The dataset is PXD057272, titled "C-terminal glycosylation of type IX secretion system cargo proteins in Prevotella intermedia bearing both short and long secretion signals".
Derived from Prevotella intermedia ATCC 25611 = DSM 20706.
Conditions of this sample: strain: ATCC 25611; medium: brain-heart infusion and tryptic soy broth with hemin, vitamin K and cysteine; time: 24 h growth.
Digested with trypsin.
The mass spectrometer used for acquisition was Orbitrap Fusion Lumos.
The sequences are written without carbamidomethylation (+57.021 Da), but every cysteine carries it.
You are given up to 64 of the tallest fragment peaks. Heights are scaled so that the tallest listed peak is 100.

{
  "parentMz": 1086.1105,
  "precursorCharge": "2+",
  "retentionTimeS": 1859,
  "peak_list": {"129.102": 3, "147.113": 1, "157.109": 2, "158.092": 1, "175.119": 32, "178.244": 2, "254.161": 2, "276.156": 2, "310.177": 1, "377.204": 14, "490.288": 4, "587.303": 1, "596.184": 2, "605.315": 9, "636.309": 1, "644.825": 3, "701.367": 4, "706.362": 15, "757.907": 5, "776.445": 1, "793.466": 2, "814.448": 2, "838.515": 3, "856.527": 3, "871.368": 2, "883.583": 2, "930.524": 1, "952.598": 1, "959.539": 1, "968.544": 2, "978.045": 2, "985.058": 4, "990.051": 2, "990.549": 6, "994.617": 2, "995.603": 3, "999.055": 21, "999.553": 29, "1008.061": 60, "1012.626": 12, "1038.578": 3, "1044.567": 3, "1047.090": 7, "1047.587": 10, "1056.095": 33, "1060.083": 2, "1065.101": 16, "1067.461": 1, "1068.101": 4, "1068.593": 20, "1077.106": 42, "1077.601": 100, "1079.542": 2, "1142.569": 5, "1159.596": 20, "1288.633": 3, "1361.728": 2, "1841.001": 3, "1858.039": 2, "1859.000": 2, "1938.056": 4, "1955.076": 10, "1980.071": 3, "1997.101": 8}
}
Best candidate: RPAGNIAIHNDELILVGGRR
Assignment confidence: high, 99%
PTMs: none | Chemical formula: C93H159N33O27 | Precursor mass error: -0.9 ppm | Share of listed intensity explained: 67% | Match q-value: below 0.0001 | Protein: Uncharacterized protein (D2S45_08485, A0A3R8HI37) | Neutral mass: 2170.206 Da | Order taken from the database: A3-I8, V16-G18
Fragment matches: 157.109 (y1-H2O), 158.092 (y1-NH3), 175.119 (y1), 254.161 (b2), 636.309 (b12-NH3^2), 644.825 (b12^2), 701.367 (b13^2), 757.907 (b14^2), 776.445 (b8-NH3), 793.466 (b8), 814.448 (b15^2), 883.583 (y8), 930.524 (b9), 959.539 (y18^2), 990.051 (b19-H2O^2), 990.549 (b19-NH3^2), 994.617 (y9-H2O), 995.603 (y9-NH3), 999.055 (b19^2), 999.553 (y19-NH3^2), 1008.061 (y19^2), 1012.626 (y9), 1044.567 (b10), 1077.106 (precursor-H2O^2), 1077.601 (precursor-NH3^2), 1142.569 (b11-NH3), 1159.596 (b11), 1288.633 (b12), 1361.728 (y12-NH3), 1841.001 (b18), 1980.071 (b19-NH3), 1997.101 (b19)